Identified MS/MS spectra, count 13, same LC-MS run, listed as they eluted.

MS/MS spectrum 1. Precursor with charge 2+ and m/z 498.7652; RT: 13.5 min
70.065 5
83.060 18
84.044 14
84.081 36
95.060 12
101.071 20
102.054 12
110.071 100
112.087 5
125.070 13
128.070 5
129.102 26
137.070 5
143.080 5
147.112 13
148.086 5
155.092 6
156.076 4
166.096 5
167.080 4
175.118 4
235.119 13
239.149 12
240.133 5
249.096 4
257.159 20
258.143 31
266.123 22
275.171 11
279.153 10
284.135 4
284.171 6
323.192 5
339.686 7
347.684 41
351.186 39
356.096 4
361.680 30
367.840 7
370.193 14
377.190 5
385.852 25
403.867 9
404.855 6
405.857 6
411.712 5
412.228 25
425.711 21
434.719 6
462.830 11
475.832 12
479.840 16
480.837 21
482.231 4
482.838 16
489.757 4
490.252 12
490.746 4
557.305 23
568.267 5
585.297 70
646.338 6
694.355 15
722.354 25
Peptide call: RGHPHHQK
P(correct): 0.95
Elemental formula: C42H65N19O10
Precursor mass error: -0.3 ppm
Share of listed intensity explained: 61%
Bonds covered: 4 of 7
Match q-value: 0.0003
Precursor neutral mass: 995.516 Da
Peaks accounted for:
70.065	imm(P)
84.044	imm(Q-NH3)
84.081	imm(K-NH3)
101.071	imm(Q)
110.071	imm(H)
112.087	imm(R-NH3)
129.102	y1-H2O
147.112	y1
235.119	internal HP
257.159	y2-H2O
258.143	y2-NH3
266.123	internal HQ
275.171	y2
323.192	a3
351.186	b3
361.680	b6^2+
412.228	y3
425.711	b7^2+
489.757	p-H2O^2+
490.252	p-NH3^2+
557.305	a5
568.267	b5-NH3
585.297	b5
646.338	y5
722.354	b6

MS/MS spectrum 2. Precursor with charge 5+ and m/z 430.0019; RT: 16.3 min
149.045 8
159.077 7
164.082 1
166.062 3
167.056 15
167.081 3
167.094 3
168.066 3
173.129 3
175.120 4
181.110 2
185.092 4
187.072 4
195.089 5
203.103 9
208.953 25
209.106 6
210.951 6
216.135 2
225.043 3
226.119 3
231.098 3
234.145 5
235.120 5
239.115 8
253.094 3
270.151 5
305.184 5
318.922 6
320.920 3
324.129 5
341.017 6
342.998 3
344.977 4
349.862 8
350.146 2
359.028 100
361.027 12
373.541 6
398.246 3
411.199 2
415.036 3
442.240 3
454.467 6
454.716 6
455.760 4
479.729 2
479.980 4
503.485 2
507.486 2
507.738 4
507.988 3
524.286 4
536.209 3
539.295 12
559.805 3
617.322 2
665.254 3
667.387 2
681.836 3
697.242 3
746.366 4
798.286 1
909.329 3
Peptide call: TETHGEEEDAHDKKPHASK
P(correct): 0.99
Elemental formula: C88H136N28O35
Precursor mass error: +0.4 ppm
Share of listed intensity explained: 22%
Bonds covered: 13 of 18
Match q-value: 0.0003
Precursor neutral mass: 2144.973 Da
Peaks accounted for:
203.103	a2
216.135	y2-H2O
231.098	b2
234.145	y2
270.151	y5^2+
305.184	y3
324.129	internal HGE
349.862	y9^3+
373.541	y10^3+
398.246	y7^2+
442.240	y4
455.760	y8^2+
524.286	y9^2+
539.295	y5
559.805	y10^2+
617.322	y11^2+
667.387	y6
681.836	y12^2+
746.366	y13^2+

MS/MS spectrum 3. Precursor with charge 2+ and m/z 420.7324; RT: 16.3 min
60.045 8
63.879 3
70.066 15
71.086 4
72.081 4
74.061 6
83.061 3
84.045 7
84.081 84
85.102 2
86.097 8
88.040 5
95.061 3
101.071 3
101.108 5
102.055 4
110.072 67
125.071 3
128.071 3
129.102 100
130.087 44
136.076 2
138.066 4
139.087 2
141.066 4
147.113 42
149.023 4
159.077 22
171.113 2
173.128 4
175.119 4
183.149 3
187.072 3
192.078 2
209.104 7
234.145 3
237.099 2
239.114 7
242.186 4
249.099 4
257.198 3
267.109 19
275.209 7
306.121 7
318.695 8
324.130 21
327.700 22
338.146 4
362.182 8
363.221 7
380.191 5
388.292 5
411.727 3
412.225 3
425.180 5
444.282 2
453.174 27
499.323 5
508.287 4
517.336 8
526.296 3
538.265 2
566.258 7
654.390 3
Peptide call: DAHELKK
P(correct): 0.99
Elemental formula: C36H61N11O12
Precursor mass error: +0.2 ppm
Share of listed intensity explained: 86%
Bonds covered: 6 of 6
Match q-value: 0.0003
Precursor neutral mass: 839.450 Da
Peaks accounted for:
84.045	imm(E-H2O)
84.081	imm(K-NH3)
86.097	imm(L/I)
88.040	a1
101.108	imm(K)
102.055	imm(E)
110.072	imm(H)
129.102	y1-H2O
130.087	y1-NH3
147.113	y1
159.077	a2
187.072	b2
209.104	internal AH
239.114	internal HE-CO
242.186	internal LK
249.099	internal HE-H2O
257.198	y2-H2O
267.109	internal HE
275.209	y2
306.121	b3-H2O
318.695	y5-H2O^2+
324.130	b3
327.700	y5^2+
338.146	internal AHE
362.182	internal HEL-H2O
363.221	y6^2+
380.191	internal HEL
388.292	y3
411.727	p-H2O^2+
412.225	p-NH3^2+
425.180	a4
453.174	b4
499.323	y4-H2O
508.287	internal HELK
517.336	y4
538.265	a5
566.258	b5
654.390	y5

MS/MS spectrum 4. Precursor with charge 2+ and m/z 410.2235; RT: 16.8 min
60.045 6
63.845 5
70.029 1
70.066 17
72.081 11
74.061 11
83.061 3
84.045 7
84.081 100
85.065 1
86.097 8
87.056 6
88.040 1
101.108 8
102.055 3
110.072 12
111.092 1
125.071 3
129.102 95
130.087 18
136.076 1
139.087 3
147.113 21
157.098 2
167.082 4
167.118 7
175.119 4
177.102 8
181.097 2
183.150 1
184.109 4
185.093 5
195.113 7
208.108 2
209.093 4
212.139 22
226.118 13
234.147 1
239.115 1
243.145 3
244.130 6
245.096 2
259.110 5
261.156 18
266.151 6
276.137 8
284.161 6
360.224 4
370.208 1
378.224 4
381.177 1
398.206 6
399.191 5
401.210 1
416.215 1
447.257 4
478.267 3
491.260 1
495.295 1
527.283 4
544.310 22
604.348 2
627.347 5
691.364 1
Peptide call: KM(ox)PSVNK
P(correct): 0.99
Elemental formula: C34H62N10O11S
Precursor mass error: +0.5 ppm
Share of listed intensity explained: 73%
Bonds covered: 5 of 6
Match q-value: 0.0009
Precursor neutral mass: 818.432 Da
Peaks accounted for:
60.045	imm(S)
70.066	imm(P)
72.081	imm(V)
84.081	imm(K-NH3)
87.056	imm(N)
101.108	a1
129.102	y1-H2O
130.087	y1-NH3
147.113	y1
212.139	b2-CH4SO
243.145	y2-H2O
244.130	y2-NH3
259.110	b2-NH3
261.156	y2
266.151	internal PSV-H2O
276.137	b2
284.161	internal PSV
360.224	y3
378.224	p-CH4SO^2+
398.206	internal PSVN
447.257	y4
495.295	b5-CH4SO
527.283	y5-NH3
544.310	y5
627.347	y6-CH4SO

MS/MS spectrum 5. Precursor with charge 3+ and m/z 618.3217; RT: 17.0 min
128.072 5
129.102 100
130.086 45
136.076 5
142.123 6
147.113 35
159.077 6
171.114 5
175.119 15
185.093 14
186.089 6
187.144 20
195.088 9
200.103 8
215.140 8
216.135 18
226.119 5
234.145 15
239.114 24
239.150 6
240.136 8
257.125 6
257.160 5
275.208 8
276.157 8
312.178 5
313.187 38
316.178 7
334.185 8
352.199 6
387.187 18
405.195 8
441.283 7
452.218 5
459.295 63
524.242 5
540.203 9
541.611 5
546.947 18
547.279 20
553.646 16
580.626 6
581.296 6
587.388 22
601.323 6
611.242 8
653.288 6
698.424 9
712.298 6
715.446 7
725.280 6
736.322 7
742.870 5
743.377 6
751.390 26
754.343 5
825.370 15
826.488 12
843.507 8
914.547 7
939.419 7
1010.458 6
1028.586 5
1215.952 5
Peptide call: ITHGDETANAQQKPSKK
P(correct): 0.99
Elemental formula: C77H129N25O28
Precursor mass error: -0.3 ppm
Share of listed intensity explained: 76%
Bonds covered: 14 of 16
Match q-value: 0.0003
Precursor neutral mass: 1851.943 Da
Peaks accounted for:
129.102	y1-H2O
130.086	y1-NH3
147.113	y1
185.093	internal PS
186.089	internal AN
187.144	a2
195.088	internal HG
200.103	internal AQ
215.140	b2
216.135	internal SK
239.114	internal TH
257.125	internal QQ
257.160	internal QK
275.208	y2
313.187	internal KPS
334.185	b3-H2O
352.199	b3
441.283	y4-H2O
459.295	y4
524.242	b5
546.947	y15^3+
547.279	y15^3+ isotope
580.626	y16^3+
587.388	y5
653.288	b6
698.424	y6-NH3
715.446	y6
736.322	b7-H2O
742.870	y14-NH3^2+
743.377	y14-NH3^2+ isotope
751.390	y14^2+
754.343	b7
825.370	b8
826.488	y7-NH3
843.507	y7
914.547	y8
939.419	b9
1010.458	b10
1028.586	y9

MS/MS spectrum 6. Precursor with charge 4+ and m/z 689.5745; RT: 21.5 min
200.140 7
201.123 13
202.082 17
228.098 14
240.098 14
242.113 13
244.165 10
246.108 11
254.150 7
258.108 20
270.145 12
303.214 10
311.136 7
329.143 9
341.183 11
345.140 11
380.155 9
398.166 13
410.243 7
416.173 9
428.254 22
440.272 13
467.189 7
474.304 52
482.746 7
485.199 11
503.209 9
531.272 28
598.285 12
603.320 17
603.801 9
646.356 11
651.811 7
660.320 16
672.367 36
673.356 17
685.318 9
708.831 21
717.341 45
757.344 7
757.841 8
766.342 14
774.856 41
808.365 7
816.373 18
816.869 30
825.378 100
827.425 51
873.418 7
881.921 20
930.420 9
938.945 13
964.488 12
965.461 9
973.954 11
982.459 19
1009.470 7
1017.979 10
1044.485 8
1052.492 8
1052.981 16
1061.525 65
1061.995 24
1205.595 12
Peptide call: SSTSASISASNITDNNGSPHHSYHKR
P(correct): 0.99
Elemental formula: C112H175N39O43
Precursor mass error: -0.6 ppm
Share of listed intensity explained: 60%
Bonds covered: 14 of 25
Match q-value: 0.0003
Precursor neutral mass: 2754.269 Da
Peaks accounted for:
201.123	internal SI
202.082	internal SN
228.098	internal SAS-H2O
242.113	internal GSP
246.108	internal SAS
258.108	b3-H2O
303.214	y2
345.140	b4-H2O
416.173	b5-H2O
440.272	y3
482.746	y7^2+
503.209	b6-H2O
531.272	y8^2+
651.811	y11-NH3^2+
660.320	y11^2+
685.318	p-NH3^4+
708.831	y12-NH3^2+
717.341	y12^2+
766.342	y13-NH3^2+
774.856	y13^2+
816.373	y14-H2O^2+
816.869	y14-NH3^2+
825.378	y14^2+
827.425	y6
881.921	y15^2+
938.945	y16^2+
964.488	y7
973.954	y17-NH3^2+
982.459	y17^2+
1009.470	y18-NH3^2+
1017.979	y18^2+
1052.492	y19-H2O^2+
1052.981	y19-NH3^2+
1205.595	y10

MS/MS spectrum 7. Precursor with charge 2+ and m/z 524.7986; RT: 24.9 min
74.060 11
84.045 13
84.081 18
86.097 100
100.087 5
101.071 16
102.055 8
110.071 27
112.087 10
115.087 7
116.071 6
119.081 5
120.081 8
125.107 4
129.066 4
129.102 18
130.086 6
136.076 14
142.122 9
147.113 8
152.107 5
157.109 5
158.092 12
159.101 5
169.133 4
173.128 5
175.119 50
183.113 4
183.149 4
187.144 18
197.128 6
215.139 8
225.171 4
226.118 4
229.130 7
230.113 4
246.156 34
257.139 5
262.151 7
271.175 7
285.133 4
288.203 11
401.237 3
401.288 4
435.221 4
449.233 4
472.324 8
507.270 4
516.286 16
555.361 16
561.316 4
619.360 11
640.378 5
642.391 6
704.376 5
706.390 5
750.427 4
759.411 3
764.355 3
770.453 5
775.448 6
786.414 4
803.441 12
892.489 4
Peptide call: RLQYLEAR
P(correct): 0.95
Elemental formula: C46H77N15O13
Precursor mass error: +0.1 ppm
Share of listed intensity explained: 49%
Bonds covered: 4 of 7
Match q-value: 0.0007
Precursor neutral mass: 1047.583 Da
Peaks accounted for:
84.045	imm(E-H2O)
86.097	imm(L/I)
101.071	imm(Q)
102.055	imm(E)
112.087	imm(R-NH3)
136.076	imm(Y)
157.109	y1-H2O
158.092	y1-NH3
175.119	y1
229.130	y2-NH3
246.156	y2
516.286	p-NH3^2+
561.316	b4
775.448	a6
786.414	b6-NH3
803.441	b6
892.489	y7
Looks chimeric with: LTQSM(ox)AIIR, 2+, precursor 524.80. Ions: b2 215.139, y2 288.203, y3 401.288, y4 472.324, y5 619.360, y6 706.390

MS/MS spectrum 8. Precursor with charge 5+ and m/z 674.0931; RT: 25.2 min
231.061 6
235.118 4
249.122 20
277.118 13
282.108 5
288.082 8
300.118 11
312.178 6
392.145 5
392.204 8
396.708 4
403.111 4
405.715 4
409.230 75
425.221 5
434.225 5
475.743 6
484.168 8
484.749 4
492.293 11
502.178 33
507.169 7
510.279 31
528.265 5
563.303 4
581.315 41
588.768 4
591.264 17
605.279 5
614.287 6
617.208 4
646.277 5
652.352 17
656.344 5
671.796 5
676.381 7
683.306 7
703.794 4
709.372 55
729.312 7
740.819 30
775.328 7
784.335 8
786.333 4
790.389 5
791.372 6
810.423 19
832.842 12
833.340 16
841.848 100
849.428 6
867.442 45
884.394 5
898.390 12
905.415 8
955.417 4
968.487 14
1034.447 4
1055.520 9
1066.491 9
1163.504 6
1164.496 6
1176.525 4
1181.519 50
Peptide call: FEDDKRFQDPSDSDLNDDGDSTGTGAATPHR
P(correct): 0.99
Elemental formula: C137H204N42O58
Precursor mass error: -0.4 ppm
Share of listed intensity explained: 92%
Bonds covered: 24 of 30
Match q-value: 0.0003
Precursor neutral mass: 3365.429 Da
Peaks accounted for:
231.061	internal DD
235.118	internal PH
249.122	a2
277.118	b2
282.108	internal DPS-H2O
288.082	internal DDG
300.118	internal DPS
312.178	y2
392.145	b3
392.204	y3-NH3
396.708	y8-H2O^2+
403.111	internal DDGD
405.715	y8^2+
409.230	y3
425.221	y9-H2O^2+
434.225	y9^2+
475.743	y10-H2O^2+
484.749	y10^2+
502.178	internal PSDSD
507.169	b4
510.279	y4
528.265	y11^2+
563.303	y5-H2O
581.315	y5
591.264	b9^2+
605.279	y13-H2O^2+
614.287	y13^2+
652.352	y6
671.796	y14^2+
683.306	b11^2+
709.372	y7
729.312	y15^2+
740.819	b12^2+
775.328	b13-H2O^2+
784.335	b13^2+
786.333	y16^2+
791.372	b6
810.423	y8
832.842	b14-H2O^2+
833.340	b14-NH3^2+
841.848	b14^2+
849.428	y9-H2O
867.442	y9
898.390	b15^2+
955.417	b16^2+
968.487	y10
1055.520	y11
1066.491	b8
1163.504	b9-H2O
1164.496	b9-NH3
1181.519	b9

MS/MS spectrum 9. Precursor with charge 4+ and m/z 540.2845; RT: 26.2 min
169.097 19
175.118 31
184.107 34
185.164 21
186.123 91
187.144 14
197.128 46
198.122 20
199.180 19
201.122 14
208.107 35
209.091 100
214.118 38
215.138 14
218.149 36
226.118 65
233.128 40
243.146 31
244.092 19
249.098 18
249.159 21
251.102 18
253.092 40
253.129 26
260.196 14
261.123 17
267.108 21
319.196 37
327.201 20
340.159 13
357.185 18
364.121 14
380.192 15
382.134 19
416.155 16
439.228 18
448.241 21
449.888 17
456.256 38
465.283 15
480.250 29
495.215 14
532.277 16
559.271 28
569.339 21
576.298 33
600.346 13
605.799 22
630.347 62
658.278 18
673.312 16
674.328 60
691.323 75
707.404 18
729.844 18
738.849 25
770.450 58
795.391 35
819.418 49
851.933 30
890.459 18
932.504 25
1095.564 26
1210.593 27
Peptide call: NKNVLLEHDYLKDQETAK
P(correct): 0.99
Elemental formula: C94H152N26O32
Precursor mass error: +1.1 ppm
Share of listed intensity explained: 61%
Bonds covered: 15 of 17
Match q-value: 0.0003
Precursor neutral mass: 2157.109 Da
Peaks accounted for:
186.123	internal NV-CO
201.122	y2-NH3
214.118	internal NV
218.149	y2
226.118	b2-NH3
243.146	b2
244.092	internal DQ
249.098	internal EH-H2O
253.092	internal HD
267.108	internal EH
319.196	y3
327.201	internal NVL
340.159	b3-NH3
357.185	b3
364.121	internal EHD-H2O
380.192	internal LEH
382.134	internal EHD
416.155	internal HDY
439.228	b4-NH3
448.241	y4
449.888	y11^3+
456.256	b4
495.215	internal LEHD
532.277	b9^2+
559.271	y5-NH3
569.339	b5
576.298	y5
605.799	y10^2+
673.312	y6-H2O
674.328	y11^2+
691.323	y6
729.844	y12-H2O^2+
738.849	y12^2+
795.391	y13^2+
819.418	y7
851.933	y14^2+
932.504	y8
1095.564	y9
1210.593	y10

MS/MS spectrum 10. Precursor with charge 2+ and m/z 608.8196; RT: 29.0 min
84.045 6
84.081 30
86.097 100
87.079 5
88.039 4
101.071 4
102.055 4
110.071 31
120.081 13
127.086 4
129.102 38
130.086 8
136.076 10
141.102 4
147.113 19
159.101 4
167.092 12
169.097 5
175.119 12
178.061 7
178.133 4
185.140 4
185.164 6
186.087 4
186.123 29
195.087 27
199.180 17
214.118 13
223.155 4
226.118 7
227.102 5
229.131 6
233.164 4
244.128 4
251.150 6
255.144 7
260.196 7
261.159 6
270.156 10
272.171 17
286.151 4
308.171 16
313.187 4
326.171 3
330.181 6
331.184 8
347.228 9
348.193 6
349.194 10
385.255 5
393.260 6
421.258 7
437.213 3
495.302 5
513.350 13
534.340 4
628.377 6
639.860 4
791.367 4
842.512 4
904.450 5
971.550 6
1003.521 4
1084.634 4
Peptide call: NVVINEQSWK
P(correct): 0.90
Elemental formula: C54H85N15O17
Precursor mass error: -0.1 ppm
Share of listed intensity explained: 41%
Bonds covered: 4 of 9
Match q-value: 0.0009
Precursor neutral mass: 1215.625 Da
Peaks accounted for:
84.045	imm(E-H2O)
84.081	imm(K-NH3)
86.097	imm(L/I)
101.071	imm(Q)
102.055	imm(E)
129.102	y1-H2O
130.086	y1-NH3
147.113	y1
186.123	a2
214.118	b2
313.187	b3
791.367	y6
904.450	y7
1003.521	y8

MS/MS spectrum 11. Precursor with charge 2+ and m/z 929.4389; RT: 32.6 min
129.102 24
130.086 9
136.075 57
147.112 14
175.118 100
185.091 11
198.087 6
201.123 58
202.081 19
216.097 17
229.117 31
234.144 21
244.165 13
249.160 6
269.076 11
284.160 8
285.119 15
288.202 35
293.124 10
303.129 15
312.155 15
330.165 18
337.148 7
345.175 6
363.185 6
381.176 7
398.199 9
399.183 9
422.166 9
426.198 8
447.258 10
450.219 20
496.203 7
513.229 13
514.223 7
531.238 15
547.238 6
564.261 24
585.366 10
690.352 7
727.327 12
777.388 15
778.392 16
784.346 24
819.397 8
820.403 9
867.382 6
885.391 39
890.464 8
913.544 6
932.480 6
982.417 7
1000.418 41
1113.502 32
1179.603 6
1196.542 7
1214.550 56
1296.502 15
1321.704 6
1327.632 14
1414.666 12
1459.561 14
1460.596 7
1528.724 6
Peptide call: DLTNSLTLDTGYNSESK
P(correct): 0.99
Elemental formula: C77H124N20O33
Precursor mass error: -0.4 ppm
Share of listed intensity explained: 64%
Bonds covered: 15 of 16
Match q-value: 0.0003
Precursor neutral mass: 1856.863 Da
Peaks accounted for:
129.102	y1-H2O
130.086	y1-NH3
136.075	imm(Y)
147.112	y1
198.087	internal TN-H2O
201.123	a2
202.081	internal NS
216.097	internal TN
229.117	b2
234.144	y2
285.119	internal TNS-H2O
303.129	internal TNS
312.155	b3-H2O
330.165	b3
345.175	y3-H2O
363.185	y3
422.166	internal GYNS
426.198	b4-H2O
450.219	y4
513.229	b5-H2O
531.238	b5
547.238	y5-NH3
564.261	y5
727.327	y6
784.346	y7
867.382	y8-H2O
885.391	y8
982.417	y9-H2O
1000.418	y9
1113.502	y10
1196.542	y11-H2O
1214.550	y11
1327.632	y12
1414.666	y13

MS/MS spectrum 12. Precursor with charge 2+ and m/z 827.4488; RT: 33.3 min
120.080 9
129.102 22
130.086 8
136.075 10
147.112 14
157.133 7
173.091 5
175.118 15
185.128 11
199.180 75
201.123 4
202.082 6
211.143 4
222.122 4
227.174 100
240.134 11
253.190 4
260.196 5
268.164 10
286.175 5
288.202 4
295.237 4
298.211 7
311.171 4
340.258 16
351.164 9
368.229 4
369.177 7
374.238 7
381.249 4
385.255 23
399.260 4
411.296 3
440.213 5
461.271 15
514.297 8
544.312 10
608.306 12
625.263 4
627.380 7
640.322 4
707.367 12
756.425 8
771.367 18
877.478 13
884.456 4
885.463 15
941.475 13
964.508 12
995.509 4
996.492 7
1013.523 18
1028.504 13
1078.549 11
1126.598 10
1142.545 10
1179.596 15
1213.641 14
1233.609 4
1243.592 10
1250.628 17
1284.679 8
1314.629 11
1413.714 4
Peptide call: LLIATNSGLYM(ox)SNIK
P(correct): 0.99
Elemental formula: C73H124N18O23S
Precursor mass error: +1.4 ppm
Share of listed intensity explained: 68%
Bonds covered: 13 of 14
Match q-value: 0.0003
Precursor neutral mass: 1652.883 Da
Peaks accounted for:
129.102	y1-H2O
130.086	y1-NH3
136.075	imm(Y)
147.112	y1
157.133	internal IA-CO
173.091	internal AT
185.128	internal IA
199.180	a2
202.082	internal NS
227.174	b2
260.196	y2
268.164	internal IAT-H2O
286.175	internal IAT
298.211	internal LIA
340.258	b3
374.238	y3
399.260	internal LIAT
411.296	b4
461.271	y4
608.306	y5
707.367	y6-CH4SO
771.367	y6
877.478	y8-CH4SO
884.456	y7
941.475	y8
964.508	y9-CH4SO
1028.504	y9
1078.549	y10-CH4SO
1142.545	y10
1179.596	y11-CH4SO
1243.592	y11
1250.628	y12-CH4SO
1314.629	y12

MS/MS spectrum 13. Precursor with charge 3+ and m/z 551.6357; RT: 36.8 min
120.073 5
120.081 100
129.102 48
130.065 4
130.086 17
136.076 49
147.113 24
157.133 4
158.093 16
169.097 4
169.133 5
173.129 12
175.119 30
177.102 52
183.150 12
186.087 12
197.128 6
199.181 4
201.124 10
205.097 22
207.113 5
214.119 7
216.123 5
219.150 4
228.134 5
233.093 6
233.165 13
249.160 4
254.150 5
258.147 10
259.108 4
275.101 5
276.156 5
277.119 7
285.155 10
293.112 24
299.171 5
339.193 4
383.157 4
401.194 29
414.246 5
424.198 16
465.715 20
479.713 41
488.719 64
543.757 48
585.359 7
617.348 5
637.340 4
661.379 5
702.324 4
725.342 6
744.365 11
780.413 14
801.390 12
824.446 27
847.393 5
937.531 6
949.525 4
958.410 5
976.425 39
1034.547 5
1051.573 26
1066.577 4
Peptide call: GFVNAINLYNKMIR
P(correct): 0.90
Elemental formula: C75H121N21O19S
Precursor mass error: -0.9 ppm
Share of listed intensity explained: 36%
Bonds covered: 6 of 13
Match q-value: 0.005
Precursor neutral mass: 1651.885 Da
Peaks accounted for:
120.081	imm(F)
136.076	imm(Y)
158.093	y1-NH3
175.119	y1
177.102	a2
205.097	b2
285.155	internal VNA
299.171	internal NAI
661.379	y5
824.446	y6
937.531	y7
1034.547	y8-NH3
1051.573	y8

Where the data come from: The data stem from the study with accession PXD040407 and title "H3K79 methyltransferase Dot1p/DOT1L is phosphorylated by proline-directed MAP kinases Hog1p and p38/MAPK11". Biological source: Saccharomyces cerevisiae. Peptides analysed by nano-LC-MS/MS with HCD on an Orbitrap (Q Exactive). Sample conditions: material: purified Dot1p protein (gel band). The digestion used trypsin. The measurements were made on Q Exactive HF.